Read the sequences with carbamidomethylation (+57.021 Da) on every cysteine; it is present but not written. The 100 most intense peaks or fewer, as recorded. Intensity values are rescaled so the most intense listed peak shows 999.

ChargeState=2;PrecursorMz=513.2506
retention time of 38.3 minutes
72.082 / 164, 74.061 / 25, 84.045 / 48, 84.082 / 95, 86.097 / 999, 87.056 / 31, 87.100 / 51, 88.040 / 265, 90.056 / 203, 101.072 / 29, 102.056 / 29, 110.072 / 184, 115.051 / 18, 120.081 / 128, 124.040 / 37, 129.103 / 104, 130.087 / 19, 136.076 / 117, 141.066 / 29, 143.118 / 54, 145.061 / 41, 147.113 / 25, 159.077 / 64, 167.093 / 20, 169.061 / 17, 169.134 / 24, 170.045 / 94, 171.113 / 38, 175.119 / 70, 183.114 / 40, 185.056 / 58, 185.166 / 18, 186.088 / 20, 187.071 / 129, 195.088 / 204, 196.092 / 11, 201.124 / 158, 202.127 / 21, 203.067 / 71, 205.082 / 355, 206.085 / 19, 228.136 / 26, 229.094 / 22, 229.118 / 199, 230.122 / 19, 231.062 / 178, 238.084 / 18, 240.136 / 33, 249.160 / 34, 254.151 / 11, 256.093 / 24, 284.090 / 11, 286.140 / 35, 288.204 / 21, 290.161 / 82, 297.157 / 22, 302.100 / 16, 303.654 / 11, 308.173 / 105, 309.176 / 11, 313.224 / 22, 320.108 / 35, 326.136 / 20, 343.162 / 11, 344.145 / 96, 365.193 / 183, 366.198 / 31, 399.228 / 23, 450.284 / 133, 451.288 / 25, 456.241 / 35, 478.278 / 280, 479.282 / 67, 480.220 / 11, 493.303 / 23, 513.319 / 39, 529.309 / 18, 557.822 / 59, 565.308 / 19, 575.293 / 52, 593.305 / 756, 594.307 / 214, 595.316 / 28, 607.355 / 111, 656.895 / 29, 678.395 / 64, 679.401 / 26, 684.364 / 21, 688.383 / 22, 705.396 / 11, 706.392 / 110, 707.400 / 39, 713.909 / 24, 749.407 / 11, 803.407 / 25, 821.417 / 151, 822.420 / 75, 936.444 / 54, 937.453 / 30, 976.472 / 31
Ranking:
1) HGLGIDLDDA (confident)
Modifications: none | Monoisotopic mass: 1024.4825 Da | Bonds covered: 8 of 9
Ions assigned: immonium L/I (86.10), immonium L/I+i (87.10), immonium D (88.04), y1 (90.06), immonium H (110.07), int. GL-CO (143.12), a2 (167.09), int. GL (171.11), y2-H2O (187.07), b2 (195.09), b2+i (196.09), int. ID-CO (201.12), int. ID-CO+i (202.13), int. DD-CO (203.07), y2 (205.08), y2+i (206.09), int. GLG (228.14), int. ID (229.12), int. ID+i (230.12), int. DD (231.06), int. GID (286.14), b3-H2O (290.16), b6^2 (297.16), y3-H2O (302.10), b3 (308.17), b3+i (309.18), y3 (320.11), int. DLD (344.15), b4 (365.19), b4+i (366.20), a5 (450.28), a5+i (451.29), b5 (478.28), b5+i (479.28), a6 (565.31), b6-H2O (575.29), b6 (593.31), b6+i (594.31), b6+2i (595.32), a7 (678.40), a7+i (679.40), b7-H2O (688.38), b7 (706.39), b7+i (707.40), b8-H2O (803.41), b8 (821.42), b8+i (822.42), b9 (936.44), b9+i (937.45)

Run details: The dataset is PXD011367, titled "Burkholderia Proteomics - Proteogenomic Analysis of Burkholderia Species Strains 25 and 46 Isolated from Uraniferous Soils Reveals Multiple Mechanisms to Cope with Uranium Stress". This sample is of Burkholderia sp. H5.7(2011) origin. The protein sample was treated with trypsin for digestion. Acquisition was done on Q Exactive.